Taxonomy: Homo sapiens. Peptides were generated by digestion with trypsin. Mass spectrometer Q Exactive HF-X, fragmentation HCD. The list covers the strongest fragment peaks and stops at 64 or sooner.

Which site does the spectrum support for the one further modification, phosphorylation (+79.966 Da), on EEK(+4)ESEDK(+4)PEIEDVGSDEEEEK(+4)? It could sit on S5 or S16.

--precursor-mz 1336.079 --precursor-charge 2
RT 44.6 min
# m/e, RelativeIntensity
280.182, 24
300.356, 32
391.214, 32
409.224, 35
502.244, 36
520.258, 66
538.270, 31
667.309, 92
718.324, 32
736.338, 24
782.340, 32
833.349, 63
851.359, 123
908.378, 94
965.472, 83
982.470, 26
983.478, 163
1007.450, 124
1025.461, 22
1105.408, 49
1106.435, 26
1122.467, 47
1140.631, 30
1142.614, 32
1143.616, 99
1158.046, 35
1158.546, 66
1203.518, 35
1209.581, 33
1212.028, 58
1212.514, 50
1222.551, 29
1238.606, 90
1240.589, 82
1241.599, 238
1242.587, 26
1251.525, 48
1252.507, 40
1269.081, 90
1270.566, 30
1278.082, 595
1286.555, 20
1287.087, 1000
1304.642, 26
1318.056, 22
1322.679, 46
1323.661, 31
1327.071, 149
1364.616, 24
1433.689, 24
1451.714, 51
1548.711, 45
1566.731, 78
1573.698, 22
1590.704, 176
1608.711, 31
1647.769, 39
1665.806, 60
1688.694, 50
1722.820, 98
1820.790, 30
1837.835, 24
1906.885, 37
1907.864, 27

It is on S16, making the peptide EEK(+4)ESEDK(+4)PEIEDVGS(ph)DEEEEK(+4). Supporting ion data: b8 at 983.478, b13 at 1566.731 and b14 at 1665.806. Fit: S16, not S5.

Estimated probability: 99%
Peak labels: 280.182 is y2, 391.214 is b3, 409.224 is y3, 502.244 is b4-H2O, 520.258 is b4, 538.270 is y4, 667.309 is y5, 718.324 is b6-H2O, 736.338 is b6, 782.340 is y6, 833.349 is b7-H2O, 851.359 is b7, 908.378 is y8-H3PO4, 965.472 is b8-H2O, 983.478 is b8, 1007.450 is y9-H3PO4, 1122.467 is y10-H3PO4, 1158.046 is y20-H3PO4²⁺, 1158.546 is y20-H3PO4²⁺+i, 1209.581 is b10, 1212.028 is b21-H3PO4²⁺, 1222.551 is y21-H3PO4²⁺, 1251.525 is y11-H3PO4, 1252.507 is b21-NH3²⁺, 1287.087 is parent-H3PO4²⁺, 1304.642 is b11-H2O, 1322.679 is b11, 1327.071 is parent-H2O²⁺, 1364.616 is y12-H3PO4, 1433.689 is b12-H2O, 1451.714 is b12, 1548.711 is b13-H2O, 1566.731 is b13, 1590.704 is y14-H3PO4, 1647.769 is b14-H2O, 1665.806 is b14, 1688.694 is y14, 1722.820 is b15, 1820.790 is y15, 1837.835 is y16-H3PO4, 1906.885 is b17-H3PO4